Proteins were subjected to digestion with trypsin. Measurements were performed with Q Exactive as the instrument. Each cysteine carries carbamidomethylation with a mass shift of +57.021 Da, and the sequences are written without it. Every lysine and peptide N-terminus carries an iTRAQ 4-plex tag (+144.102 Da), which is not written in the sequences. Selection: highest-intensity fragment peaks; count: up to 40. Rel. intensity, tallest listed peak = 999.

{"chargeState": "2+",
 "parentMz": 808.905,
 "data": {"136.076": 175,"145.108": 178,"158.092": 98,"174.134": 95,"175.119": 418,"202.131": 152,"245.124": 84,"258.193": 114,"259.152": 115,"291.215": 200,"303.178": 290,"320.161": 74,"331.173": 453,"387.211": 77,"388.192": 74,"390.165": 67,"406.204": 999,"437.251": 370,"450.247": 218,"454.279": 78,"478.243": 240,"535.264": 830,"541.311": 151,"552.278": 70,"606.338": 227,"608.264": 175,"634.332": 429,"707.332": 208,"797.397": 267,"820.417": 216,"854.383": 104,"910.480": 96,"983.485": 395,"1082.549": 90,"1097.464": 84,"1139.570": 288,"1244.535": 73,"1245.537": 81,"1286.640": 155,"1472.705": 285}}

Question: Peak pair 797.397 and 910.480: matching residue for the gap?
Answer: The residue matching the gap of 113.083 is leucine or isoleucine (L/I), residue mass 113.084.

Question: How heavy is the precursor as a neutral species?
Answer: By the relation M = (m/z − 1.00728) × 2, M is 1615.795 Da.

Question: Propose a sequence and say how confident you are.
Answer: GEFGVYLVSDGSSR
Assignment confidence: 0.99
Runners-up: none in contention

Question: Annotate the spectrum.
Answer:
y1: 175.12
y4: 406.20
y6: 608.26
y7: 707.33
y8: 820.42
y9: 983.49
y10: 1082.55
y11: 1139.57
y12: 1286.64
b1: 202.13
b2: 331.17
b3: 478.24
b4: 535.26
b5: 634.33
b6: 797.40
b7: 910.48
y1-NH3: 158.09
y2-NH3: 245.12
y4-H2O: 388.19
a1: 174.13
a2: 303.18
a3: 450.25
a5: 606.34
int. GVY: 320.16
immonium Y: 136.08
intact tag: 145.11

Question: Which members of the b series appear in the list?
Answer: b1, b2, b3, b4, b5, b6 and b7.

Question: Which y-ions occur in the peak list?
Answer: y1, y4, y6, y7, y8, y9, y10, y11 and y12.

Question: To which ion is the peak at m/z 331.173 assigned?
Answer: That's b2 at m/z 331.173, in other words the first 2 residues (GE), charge 1+.

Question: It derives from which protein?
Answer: NADH dehydrogenase [ubiquinone] iron-sulfur protein 2, mitochondrial (Ndufs2, Q91WD5), residues 405 to 418.